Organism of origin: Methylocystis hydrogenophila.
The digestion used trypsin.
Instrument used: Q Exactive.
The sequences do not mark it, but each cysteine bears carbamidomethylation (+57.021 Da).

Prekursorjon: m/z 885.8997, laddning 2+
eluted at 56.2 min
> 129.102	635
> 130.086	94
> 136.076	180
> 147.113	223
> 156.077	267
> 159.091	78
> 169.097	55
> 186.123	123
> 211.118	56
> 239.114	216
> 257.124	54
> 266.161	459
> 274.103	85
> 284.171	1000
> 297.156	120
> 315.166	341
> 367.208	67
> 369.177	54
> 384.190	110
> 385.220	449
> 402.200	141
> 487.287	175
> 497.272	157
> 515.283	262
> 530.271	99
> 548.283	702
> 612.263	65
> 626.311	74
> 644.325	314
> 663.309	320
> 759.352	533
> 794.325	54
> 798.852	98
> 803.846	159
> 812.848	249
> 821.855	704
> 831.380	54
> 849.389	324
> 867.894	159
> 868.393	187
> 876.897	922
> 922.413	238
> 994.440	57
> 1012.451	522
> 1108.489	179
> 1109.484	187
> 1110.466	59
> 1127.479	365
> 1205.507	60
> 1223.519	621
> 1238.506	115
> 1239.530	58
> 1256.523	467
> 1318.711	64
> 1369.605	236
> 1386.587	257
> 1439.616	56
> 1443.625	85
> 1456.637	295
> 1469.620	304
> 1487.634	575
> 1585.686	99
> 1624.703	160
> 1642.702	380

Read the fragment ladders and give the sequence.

At charge 2+, a precursor m/z of 885.8997 gives a neutral mass of 1769.785 Da.

The y series is read from the C-terminus and starts from water plus a proton (19.018):
y1 147.113: +128.095 = K
y2 284.171: +137.058 = H
y3 385.220: +101.049 = T
y4 548.283: +163.063 = Y
y5 663.309: +115.026 = D
y6 849.389: +186.080 = W
y7 1012.451: +163.062 = Y
y8 1127.479: +115.028 = D
y9 1256.523: +129.044 = E
y10 1369.605: +113.082 = L/I
y11 1456.637: +87.032 = S
y12 1585.686: +129.049 = E
y13 1642.702: +57.016 = G
Beyond the last y ion, up to the whole peptide (MH+): 128.09 = K

Reading the b ions from the N-terminus, with a proton (1.007) as the start:
b2 186.123: +185.116 = maybe G + K; order not shown
b3 315.166: +129.043 = E
b4 402.200: +87.034 = S
b5 515.283: +113.083 = L/I
b6 644.325: +129.042 = E
b7 759.352: +115.027 = D
b8 922.413: +163.061 = Y
b9 1108.489: +186.076 = W
b10 1223.519: +115.030 = D
b11 1386.587: +163.068 = Y
b12 1487.634: +101.047 = T
b13 1624.703: +137.069 = H
MH+ minus water minus the last b ion: 128.08 = K

The peptide comes out as KGESLEDYWDYTHK, calculated mass 1769.790 Da. The masses do not tell L from I, so that choice is not read from the ladders.

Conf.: 0.99
Fragment ions:
mz,ion
284.171,y2
876.897,p-H2O 2+
821.855,y13 2+
548.283,y4
129.102,y1-H2O
1223.519,b10
1487.634,b12
759.352,b7
1012.451,y7
1256.523,y9
266.161,y2-H2O
385.220,y3
1642.702,y13
1127.479,y8
315.166,b3
849.389,y6
663.309,y5
644.325,b6
1469.620,b12-H2O
1456.637,y11
515.283,b5
1386.587,b11
812.848,b13 2+
922.413,b8
1369.605,y10
147.113,y1
239.114,internal-TH
1109.484,b9 iso1
136.076,Imm-Y
1108.489,b9
487.287,a5
1624.703,b13
803.846,b13-H2O 2+
497.272,b5-H2O
402.200,b4
186.123,b2
297.156,b3-H2O
1238.506,y9-H2O
384.190,b4-H2O
1585.686,y12
530.271,y4-H2O
130.086,y1-NH3
274.103,internal-GES
159.091,Imm-W
626.311,b6-H2O
367.208,y3-H2O
612.263,b10 2+
1205.507,b10-H2O
994.440,y7-H2O
211.118,internal-TH-CO
1439.616,y11-NH3
169.097,b2-NH3
831.380,y6-H2O